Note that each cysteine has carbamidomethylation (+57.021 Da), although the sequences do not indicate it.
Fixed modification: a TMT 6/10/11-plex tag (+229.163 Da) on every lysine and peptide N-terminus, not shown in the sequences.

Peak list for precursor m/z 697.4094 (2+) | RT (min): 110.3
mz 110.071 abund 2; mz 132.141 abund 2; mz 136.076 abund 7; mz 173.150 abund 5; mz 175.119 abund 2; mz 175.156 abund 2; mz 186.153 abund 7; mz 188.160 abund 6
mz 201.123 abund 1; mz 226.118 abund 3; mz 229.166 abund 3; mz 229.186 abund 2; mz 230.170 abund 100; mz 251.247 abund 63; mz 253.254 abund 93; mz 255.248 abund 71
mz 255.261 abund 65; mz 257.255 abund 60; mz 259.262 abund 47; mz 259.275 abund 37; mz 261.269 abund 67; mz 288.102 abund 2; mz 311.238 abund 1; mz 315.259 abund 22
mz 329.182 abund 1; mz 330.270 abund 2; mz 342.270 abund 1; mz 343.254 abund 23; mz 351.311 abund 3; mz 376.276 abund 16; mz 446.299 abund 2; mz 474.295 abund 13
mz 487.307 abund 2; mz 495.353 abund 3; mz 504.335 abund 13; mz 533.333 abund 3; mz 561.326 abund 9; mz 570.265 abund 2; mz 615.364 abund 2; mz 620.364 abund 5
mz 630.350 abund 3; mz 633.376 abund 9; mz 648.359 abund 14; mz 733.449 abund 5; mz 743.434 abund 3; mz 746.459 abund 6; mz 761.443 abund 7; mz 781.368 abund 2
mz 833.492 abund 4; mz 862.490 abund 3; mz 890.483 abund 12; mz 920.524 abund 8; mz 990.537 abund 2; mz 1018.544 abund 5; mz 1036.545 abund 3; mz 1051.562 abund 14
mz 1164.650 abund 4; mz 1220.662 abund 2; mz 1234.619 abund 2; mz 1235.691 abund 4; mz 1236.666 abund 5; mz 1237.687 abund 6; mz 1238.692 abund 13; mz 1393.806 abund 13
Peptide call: IMSSLEQK (secure)
Modified residues: only the fixed ones
Calculated monoisotopic mass: 1392.8052 Da
Protein: 14-3-3 protein epsilon (MGAL_10B038779, A0A8B6GKK5)
Protein's organism: Mytilus galloprovincialis
Neutral mass: 1392.804 Da
Residues the ladder does not order: none
Explained peaks: 230.170 [whole tag], 315.259 [a1+], 343.254 [b1+], 376.276 [y1+], 446.299 [a2+], 474.295 [b2+], 487.307 [y2-NH3+], 504.335 [y2+], 533.333 [a3+], 561.326 [b3+], 615.364 [y3-H2O+], 620.364 [a4+], 630.350 [b4-H2O+], 633.376 [y3+], 648.359 [b4+], 733.449 [a5+], 743.434 [b5-H2O+], 746.459 [y4+], 761.443 [b5+], 833.492 [y5+], 862.490 [a6+], 890.483 [b6+], 920.524 [y6+], 1018.544 [b7+], 1051.562 [y7+], 1393.806 [prec+]

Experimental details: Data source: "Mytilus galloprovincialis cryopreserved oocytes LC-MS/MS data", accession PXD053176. The sample derives from Mytilus galloprovincialis. Cleaved with trypsin. The peptides were measured on LTQ Orbitrap Elite.